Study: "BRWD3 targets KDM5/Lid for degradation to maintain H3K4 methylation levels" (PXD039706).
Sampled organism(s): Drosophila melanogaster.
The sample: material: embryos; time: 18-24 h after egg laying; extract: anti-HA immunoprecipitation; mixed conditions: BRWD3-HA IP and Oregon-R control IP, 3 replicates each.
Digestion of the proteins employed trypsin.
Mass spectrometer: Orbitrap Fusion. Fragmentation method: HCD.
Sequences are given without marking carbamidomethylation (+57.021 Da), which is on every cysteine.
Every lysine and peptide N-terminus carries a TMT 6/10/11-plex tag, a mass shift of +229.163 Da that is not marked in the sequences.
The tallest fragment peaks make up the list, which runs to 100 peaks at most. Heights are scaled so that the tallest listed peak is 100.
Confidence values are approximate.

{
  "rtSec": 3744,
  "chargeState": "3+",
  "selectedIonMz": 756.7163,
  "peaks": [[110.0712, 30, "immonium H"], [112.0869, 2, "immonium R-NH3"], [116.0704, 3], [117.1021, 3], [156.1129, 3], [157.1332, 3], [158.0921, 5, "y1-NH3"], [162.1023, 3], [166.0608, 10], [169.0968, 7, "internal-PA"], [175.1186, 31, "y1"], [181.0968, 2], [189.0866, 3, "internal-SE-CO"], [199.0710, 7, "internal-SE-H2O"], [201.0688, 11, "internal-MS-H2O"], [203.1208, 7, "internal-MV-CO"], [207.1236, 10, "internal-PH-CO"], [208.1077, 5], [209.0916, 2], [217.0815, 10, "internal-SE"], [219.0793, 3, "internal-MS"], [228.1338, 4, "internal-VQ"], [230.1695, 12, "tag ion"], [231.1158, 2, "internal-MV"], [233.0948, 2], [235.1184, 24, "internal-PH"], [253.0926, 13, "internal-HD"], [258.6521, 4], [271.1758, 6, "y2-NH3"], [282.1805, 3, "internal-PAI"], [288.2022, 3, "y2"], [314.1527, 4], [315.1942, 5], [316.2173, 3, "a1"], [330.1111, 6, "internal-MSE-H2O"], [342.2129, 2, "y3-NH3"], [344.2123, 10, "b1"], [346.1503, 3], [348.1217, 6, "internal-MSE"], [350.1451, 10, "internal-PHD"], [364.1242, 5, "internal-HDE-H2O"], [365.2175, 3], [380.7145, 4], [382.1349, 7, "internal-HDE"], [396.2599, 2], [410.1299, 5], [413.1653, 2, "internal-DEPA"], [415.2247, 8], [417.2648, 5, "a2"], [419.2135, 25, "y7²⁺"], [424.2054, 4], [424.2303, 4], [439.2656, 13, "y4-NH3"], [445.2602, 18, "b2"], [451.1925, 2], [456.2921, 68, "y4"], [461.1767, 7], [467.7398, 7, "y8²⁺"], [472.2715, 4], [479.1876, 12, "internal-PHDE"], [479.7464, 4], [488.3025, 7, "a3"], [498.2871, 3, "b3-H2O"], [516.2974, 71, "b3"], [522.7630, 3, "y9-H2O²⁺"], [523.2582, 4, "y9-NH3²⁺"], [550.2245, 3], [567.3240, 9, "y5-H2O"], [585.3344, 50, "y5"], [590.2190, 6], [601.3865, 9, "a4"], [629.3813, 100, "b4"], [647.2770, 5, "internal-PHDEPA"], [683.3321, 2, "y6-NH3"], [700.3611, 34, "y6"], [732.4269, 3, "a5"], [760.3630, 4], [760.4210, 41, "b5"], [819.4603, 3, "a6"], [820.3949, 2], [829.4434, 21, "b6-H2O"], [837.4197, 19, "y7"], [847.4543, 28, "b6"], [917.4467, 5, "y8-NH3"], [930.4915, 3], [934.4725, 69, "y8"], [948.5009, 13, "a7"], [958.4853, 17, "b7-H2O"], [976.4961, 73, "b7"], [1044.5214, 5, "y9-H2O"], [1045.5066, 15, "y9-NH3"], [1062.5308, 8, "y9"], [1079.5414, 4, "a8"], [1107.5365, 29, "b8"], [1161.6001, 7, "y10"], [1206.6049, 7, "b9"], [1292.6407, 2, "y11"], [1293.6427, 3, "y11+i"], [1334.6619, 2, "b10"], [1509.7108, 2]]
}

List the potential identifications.
NTAIMSEMVQPHDEPAIR
P(correct): 99%